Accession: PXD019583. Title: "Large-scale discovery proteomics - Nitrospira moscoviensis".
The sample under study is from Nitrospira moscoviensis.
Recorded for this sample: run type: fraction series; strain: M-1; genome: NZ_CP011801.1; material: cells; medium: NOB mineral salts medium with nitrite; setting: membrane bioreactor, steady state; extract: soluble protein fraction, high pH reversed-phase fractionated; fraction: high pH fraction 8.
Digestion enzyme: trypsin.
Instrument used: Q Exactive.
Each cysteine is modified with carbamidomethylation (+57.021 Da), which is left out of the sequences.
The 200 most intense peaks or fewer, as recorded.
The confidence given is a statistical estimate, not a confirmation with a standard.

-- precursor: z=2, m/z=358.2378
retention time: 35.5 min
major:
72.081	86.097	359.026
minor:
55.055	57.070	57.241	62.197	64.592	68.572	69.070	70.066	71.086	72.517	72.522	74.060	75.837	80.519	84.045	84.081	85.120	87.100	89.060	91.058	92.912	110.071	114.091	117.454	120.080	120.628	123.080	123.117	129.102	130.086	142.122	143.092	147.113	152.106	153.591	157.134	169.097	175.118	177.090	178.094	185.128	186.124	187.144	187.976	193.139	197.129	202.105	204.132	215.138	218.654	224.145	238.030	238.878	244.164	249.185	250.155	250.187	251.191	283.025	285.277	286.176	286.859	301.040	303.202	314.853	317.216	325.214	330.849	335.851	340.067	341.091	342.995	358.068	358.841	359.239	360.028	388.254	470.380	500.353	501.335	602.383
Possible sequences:
1. LTLALGK, probability 65%
2. LTIALGK, probability 35%
Precursor neutral mass: 714.461 Da
Fragment annotation for the first candidate: T immonium (74.060) | K-NH3 immonium (84.081) | L/I immonium (86.097) | L/I immonium 13C (87.100) | y1-H2O (129.102) | y1-NH3 (130.086) | y1 (147.113) | y2-H2O (186.124) | a2 (187.144) | b2-H2O (197.129) | y2 (204.132) | b2 (215.138) | internal-TLA (286.176) | y3 (317.216) | y4 (388.254) | y5 (501.335) | y6 (602.383)